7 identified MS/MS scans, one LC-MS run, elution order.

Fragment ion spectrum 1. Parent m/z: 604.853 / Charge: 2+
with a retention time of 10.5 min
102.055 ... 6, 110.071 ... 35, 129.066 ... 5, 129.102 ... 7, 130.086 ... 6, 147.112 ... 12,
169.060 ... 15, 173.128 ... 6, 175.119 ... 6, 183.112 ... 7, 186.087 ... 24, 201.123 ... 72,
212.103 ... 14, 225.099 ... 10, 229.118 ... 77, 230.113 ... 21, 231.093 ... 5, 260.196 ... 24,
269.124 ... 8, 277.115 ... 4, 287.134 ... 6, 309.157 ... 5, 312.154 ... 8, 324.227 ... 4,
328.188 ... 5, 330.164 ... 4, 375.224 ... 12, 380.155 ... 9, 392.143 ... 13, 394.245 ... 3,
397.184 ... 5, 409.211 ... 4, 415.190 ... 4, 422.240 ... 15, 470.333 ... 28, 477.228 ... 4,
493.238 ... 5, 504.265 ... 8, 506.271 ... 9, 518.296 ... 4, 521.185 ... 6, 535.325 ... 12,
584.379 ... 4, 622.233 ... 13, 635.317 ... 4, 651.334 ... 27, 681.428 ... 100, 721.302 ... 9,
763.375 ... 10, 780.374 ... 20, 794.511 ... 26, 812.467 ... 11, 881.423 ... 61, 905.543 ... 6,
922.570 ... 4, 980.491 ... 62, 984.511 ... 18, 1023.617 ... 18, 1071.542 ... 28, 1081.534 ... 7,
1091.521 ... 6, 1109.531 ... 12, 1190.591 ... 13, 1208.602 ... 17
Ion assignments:
  147.112 y1 +K
  260.196 y2 +L
  470.333 y4 +PL
  584.379 y5 +N
  681.428 y6 +P
  794.511 y7 +I
  922.570 y8 +Q
  1023.617 y9 +T
  186.087 b2 +GQ
  287.134 b3 +T
  415.190 b4 +Q
  129.102 y1-H2O
  130.086 y1-NH3
  905.543 y8-NH3
  169.060 b2-NH3
  269.124 b3-H2O
  397.184 b4-H2O
  309.157 internal PNP
  324.227 internal PLL
  422.240 internal IPNP
  535.325 internal PNPLL
ID: GQTQIPNPLLK
How sure: firm, 99%
Other contenders: none
Molecular formula: C54H93N15O16
Order not fixed by the main ion series: G1-Q2, P8-L9

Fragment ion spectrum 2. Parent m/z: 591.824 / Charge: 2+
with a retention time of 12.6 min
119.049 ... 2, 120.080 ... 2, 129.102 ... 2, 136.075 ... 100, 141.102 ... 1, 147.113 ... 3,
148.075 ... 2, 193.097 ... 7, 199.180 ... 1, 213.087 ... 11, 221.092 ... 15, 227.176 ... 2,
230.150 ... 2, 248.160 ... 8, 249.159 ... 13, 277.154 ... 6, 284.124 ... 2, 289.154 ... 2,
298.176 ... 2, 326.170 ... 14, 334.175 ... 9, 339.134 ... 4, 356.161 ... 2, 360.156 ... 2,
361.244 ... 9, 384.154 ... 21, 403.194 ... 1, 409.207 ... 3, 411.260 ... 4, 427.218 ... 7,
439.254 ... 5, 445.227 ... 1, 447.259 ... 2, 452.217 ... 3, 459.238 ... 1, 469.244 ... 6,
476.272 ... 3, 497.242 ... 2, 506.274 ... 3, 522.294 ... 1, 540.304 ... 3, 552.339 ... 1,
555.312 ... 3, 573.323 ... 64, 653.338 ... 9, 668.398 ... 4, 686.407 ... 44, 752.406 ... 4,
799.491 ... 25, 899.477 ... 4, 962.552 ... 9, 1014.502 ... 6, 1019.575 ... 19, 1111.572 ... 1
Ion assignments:
  147.113 y1 +K
  248.160 y2 +T
  361.244 y3 +I
  476.272 y4 +D
  573.323 y5 +P
  686.407 y6 +L
  799.491 y7 +I
  962.552 y8 +Y
  1019.575 y9 +G
  221.092 b2 +YG
  384.154 b3 +Y
  497.242 b4 +I
  129.102 y1-H2O
  230.150 y2-H2O
  555.312 y5-H2O
  668.398 y6-H2O
  193.097 a2
  356.161 a3
  469.244 a4
  199.180 internal IL-CO
  213.087 internal PD
  227.176 internal IL
  249.159 internal YI-CO
  277.154 internal YI
  326.170 internal LPD
  334.175 internal GYI
  427.218 internal PDIT
  439.254 internal ILPD
  447.259 internal GYIL
  136.075 Imm-Y
ID: YGYILPDITK
How sure: firm, 99%
Other contenders: none
Molecular formula: C57H87N11O16
Order not fixed by the main ion series: none

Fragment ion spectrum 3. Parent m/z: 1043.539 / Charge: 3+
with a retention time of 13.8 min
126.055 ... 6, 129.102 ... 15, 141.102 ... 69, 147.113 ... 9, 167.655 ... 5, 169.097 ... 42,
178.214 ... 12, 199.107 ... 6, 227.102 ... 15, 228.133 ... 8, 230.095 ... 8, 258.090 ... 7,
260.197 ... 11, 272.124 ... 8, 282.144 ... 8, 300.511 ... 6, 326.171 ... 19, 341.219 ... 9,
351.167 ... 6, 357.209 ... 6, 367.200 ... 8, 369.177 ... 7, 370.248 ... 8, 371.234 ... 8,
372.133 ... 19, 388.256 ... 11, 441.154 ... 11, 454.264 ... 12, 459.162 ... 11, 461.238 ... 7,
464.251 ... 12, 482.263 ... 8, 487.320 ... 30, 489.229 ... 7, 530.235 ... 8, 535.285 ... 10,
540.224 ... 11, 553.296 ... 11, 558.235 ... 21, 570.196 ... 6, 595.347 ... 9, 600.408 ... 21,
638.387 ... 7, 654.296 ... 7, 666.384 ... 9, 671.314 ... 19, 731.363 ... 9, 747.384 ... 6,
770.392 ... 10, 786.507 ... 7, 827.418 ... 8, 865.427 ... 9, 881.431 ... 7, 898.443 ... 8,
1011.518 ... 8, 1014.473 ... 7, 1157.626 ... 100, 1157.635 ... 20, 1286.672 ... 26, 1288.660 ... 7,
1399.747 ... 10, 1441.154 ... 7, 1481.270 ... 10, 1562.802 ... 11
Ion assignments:
  147.113 y1 +K
  260.197 y2 +I
  388.256 y3 +Q
  487.320 y4 +V
  600.408 y5 +I
  786.507 y7 +SV
  1157.635 y10 +PC(cam)N
  1286.672 y11 +E
  1399.747 y12 +I
  1562.802 y13 +Y
  1288.660 y22++
  169.097 b2 +AP
  553.296 b6
  666.384 b7 +L
  865.427 b16++
  129.102 y1-H2O
  371.234 y3-NH3
  535.285 b6-H2O
  141.102 a2
  638.387 a7
  272.124 internal PSS
  282.144 internal PPS
  326.171 internal PEV
  341.219 internal IVQ
  369.177 internal PPSS
  372.133 internal PC(cam)N
  454.264 internal KPEV
  459.162 internal PC(cam)NS
  482.263 internal PPSSI
  558.235 internal PC(cam)NSV
  595.347 internal PPSSIL
  671.314 internal PC(cam)NSVI
  731.363 internal PEVYIE
ID: APPSSILC(cam)GTEKPEVYIEPC(cam)NSVIVQIK
How sure: good, 90%
Other contenders: none
Molecular formula: C138H226N34O44S2
Order not fixed by the main ion series: A1-P2, P3-I6, C8-V15, P19-N21, S22-V23

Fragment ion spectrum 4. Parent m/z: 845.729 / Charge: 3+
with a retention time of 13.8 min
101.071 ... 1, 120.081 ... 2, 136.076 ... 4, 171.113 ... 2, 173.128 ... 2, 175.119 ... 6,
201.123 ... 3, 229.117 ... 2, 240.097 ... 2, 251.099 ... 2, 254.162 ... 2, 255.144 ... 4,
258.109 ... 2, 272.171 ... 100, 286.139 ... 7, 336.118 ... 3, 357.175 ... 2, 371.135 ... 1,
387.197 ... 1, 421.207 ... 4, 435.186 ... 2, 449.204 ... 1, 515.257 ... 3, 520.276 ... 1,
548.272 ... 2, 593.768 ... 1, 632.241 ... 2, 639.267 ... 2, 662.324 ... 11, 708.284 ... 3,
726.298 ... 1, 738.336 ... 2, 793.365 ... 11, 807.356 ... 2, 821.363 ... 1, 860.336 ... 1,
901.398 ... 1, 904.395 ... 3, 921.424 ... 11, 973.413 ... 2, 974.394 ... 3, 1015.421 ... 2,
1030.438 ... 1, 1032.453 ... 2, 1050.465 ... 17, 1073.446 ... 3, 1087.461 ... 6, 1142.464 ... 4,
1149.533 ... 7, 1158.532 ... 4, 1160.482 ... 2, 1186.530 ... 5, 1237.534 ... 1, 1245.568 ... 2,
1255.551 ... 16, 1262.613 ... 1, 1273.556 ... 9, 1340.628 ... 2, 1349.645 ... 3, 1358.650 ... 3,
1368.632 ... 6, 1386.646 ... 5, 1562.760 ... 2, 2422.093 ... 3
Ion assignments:
  175.119 y1 +R
  272.171 y2 +P
  387.197 y3 +D
  515.257 y4 +Q
  662.324 y5 +F
  793.365 y6 +M
  921.424 y7 +Q
  1050.465 y8 +E
  1149.533 y9 +V
  1262.613 y10 +L
  1349.645 y11 +S
  1562.760 y14 +GGV
  2422.093 y21
  171.113 b2 +IG
  286.139 b3 +D
  449.204 b4 +Y
  548.272 b5 +V
  973.413 b8 +QC(cam)H
  1030.438 b9 +G
  1087.461 b10 +G
  1186.530 b11 +V
  593.768 b11++
  1273.556 b12 +S
  1386.646 b13 +L
  254.162 y2-H2O
  255.144 y2-NH3
  904.395 y7-NH3
  1032.453 y8-H2O
  1255.551 b12-H2O
  1368.632 b13-H2O
  421.207 a4
  520.276 a5
  1158.532 a11
  1245.568 a12
  1358.650 a13
  173.128 internal SL-CO
  201.123 internal SL
  229.117 internal VE
  240.097 internal EQ-H2O
  258.109 internal EQ
  336.118 internal GDY
  357.175 internal VEQ
  435.186 internal GDYV
  101.071 Imm-Q
  120.081 Imm-F
  136.076 Imm-Y
ID: IGDYVQC(cam)HGGVSLVEQMFQDPR
How sure: firm, 99%
Other contenders: none
Molecular formula: C109H167N31O35S2
Order not fixed by the main ion series: Q6-H8

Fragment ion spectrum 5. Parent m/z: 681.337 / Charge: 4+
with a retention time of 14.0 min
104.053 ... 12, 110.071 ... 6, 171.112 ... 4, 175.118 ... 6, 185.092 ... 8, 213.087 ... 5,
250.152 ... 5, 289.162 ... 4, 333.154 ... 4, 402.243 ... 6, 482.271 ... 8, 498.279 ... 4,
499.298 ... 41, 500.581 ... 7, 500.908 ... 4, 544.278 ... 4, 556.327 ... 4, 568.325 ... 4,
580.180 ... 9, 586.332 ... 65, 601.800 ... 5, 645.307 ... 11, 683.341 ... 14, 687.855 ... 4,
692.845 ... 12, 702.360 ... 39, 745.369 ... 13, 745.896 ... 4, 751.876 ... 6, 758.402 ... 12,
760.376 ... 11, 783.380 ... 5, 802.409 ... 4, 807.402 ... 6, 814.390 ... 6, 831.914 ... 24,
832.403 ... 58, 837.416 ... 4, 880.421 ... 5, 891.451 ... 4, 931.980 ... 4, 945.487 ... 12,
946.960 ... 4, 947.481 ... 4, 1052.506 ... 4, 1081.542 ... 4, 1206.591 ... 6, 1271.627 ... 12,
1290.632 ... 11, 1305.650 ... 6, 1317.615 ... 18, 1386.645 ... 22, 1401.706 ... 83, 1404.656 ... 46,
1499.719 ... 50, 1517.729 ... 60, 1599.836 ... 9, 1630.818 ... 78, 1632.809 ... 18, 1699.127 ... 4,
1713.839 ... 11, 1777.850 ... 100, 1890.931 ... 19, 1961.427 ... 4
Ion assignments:
  175.118 y1 +R
  289.162 y2 +N
  402.243 y3 +L
  499.298 y4 +P
  250.152 y4++
  586.332 y5 +S
  832.403 y7 +MD
  945.487 y8 +L
  837.416 y22+++
  213.087 b2 +DP
  1052.506 b10
  1317.615 b12 +HQ
  1404.656 b13 +S
  1517.729 b14 +L
  1630.818 b15 +L
  544.278 b15+++
  1777.850 b16 +M(ox)
  1890.931 b17 +L
  482.271 y4-NH3
  568.325 y5-H2O
  683.341 y6-H2O
  814.390 y7-H2O
  1386.645 b13-H2O
  1499.719 b14-H2O
  807.402 b15-NH3++
  880.421 b16-H2O++
  185.092 a2
  104.053 Imm-M
  110.071 Imm-H
ID: DPGEARPDITHQSLLM(ox)LMDSPLNR
How sure: firm, 99%
Other contenders: none
Molecular formula: C114H188N34O39S2
Order not fixed by the main ion series: D1-P2, G3-T10, H11-Q12, M18-D19

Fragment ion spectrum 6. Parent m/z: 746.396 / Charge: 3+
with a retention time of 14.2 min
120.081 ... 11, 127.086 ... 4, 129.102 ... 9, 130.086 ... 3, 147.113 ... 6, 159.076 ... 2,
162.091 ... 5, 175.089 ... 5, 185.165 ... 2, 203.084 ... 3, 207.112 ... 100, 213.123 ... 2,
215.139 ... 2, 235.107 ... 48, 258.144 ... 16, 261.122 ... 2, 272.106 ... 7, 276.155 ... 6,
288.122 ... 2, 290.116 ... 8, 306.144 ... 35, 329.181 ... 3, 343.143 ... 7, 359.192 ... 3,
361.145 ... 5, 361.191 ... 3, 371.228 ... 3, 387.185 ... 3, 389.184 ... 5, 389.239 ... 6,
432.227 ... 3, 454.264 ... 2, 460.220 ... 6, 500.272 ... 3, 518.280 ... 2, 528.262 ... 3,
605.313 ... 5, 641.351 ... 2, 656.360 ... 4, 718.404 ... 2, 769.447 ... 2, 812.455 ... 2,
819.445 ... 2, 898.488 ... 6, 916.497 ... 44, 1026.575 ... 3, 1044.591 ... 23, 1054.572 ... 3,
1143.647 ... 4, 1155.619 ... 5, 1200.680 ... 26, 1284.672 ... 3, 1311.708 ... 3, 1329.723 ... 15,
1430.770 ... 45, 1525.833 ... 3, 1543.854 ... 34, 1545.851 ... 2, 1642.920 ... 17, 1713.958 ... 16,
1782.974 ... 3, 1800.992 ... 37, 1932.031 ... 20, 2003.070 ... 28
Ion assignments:
  147.113 y1 +K
  276.155 y2 +E
  389.239 y3 +L
  518.280 y4 +E
  605.313 y5 +S
  819.445 y7 +TL
  916.497 y8 +P
  1044.591 y9 +K
  1200.680 y11 +GV
  1329.723 y12 +E
  1430.770 y13 +T
  1543.854 y14 +I
  1642.920 y15 +V
  1713.958 y16 +A
  1800.992 y17 +S
  1932.031 y18 +M
  2003.070 y19 +A
  235.107 b2 +SF
  306.144 b3 +A
  129.102 y1-H2O
  130.086 y1-NH3
  258.144 y2-H2O
  371.228 y3-H2O
  500.272 y4-H2O
  898.488 y8-H2O
  1026.575 y9-H2O
  1311.708 y12-H2O
  656.360 y12-H2O++
  1525.833 y14-H2O
  1782.974 y17-H2O
  207.112 a2
  159.076 internal SA
  175.089 internal AM-CO
  203.084 internal AM
  215.139 internal IT
  272.106 internal AMS-H2O
  290.116 internal AMS
  387.185 internal TEGV
  389.184 internal MSAV
  528.262 internal PTLSE
  641.351 internal PTLSEL
  120.081 Imm-F
ID: SFAMSAVITEGVKPTLSELEK
How sure: firm, 99%
Other contenders: none
Molecular formula: C99H165N23O33S
Order not fixed by the main ion series: S1-F2, G11-V12, T15-L16

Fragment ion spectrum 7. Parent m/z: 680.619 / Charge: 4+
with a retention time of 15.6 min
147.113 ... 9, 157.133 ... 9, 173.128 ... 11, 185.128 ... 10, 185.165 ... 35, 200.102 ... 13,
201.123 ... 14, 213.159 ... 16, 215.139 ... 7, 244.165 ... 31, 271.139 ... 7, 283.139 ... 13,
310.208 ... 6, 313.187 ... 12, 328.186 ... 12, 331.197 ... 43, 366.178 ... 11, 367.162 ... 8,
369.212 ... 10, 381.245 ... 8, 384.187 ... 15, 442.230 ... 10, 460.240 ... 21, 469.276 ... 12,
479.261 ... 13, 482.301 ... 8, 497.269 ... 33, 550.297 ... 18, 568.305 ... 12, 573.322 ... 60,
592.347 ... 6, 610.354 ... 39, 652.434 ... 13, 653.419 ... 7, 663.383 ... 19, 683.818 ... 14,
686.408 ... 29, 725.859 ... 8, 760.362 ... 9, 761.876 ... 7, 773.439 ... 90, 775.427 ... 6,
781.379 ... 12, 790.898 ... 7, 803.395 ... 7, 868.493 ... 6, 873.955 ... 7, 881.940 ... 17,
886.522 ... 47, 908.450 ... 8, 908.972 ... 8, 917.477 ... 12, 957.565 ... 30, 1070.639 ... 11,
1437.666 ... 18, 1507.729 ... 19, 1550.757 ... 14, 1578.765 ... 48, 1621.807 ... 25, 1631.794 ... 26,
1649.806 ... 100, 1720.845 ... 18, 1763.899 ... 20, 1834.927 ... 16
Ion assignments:
  147.113 y1 +K
  244.165 y2 +P
  331.197 y3 +S
  460.240 y4 +E
  573.322 y5 +L
  686.408 y6 +L
  773.439 y7 +S
  886.522 y8 +L
  957.565 y9 +A
  1070.639 y10 +I
  213.159 b2 +VI
  328.186 b3 +D
  908.450 b8
  1507.729 b13
  1578.765 b14 +A
  1649.806 b15 +A
  917.477 b17++ +IA
  313.187 y3-H2O
  442.230 y4-H2O
  781.379 b14-NH3++
  1631.794 b15-H2O
  185.165 a2
  1621.807 a15
  157.133 internal AI-CO
  173.128 internal LS-CO
  185.128 internal AI
  200.102 internal QA
  201.123 internal LS
  215.139 internal LT
  271.139 internal QAA
ID: VIDLTHDNKDDLQAAIALSLLESPK
How sure: firm, 99%
Other contenders: none
Molecular formula: C119H199N31O41
Order not fixed by the main ion series: V1-I2, L4-N8, K9-Q13

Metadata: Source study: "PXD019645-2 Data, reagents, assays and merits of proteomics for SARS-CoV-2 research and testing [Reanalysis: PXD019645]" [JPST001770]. The digestion used trypsin. The mass spectrometer was Orbitrap Fusion Lumos.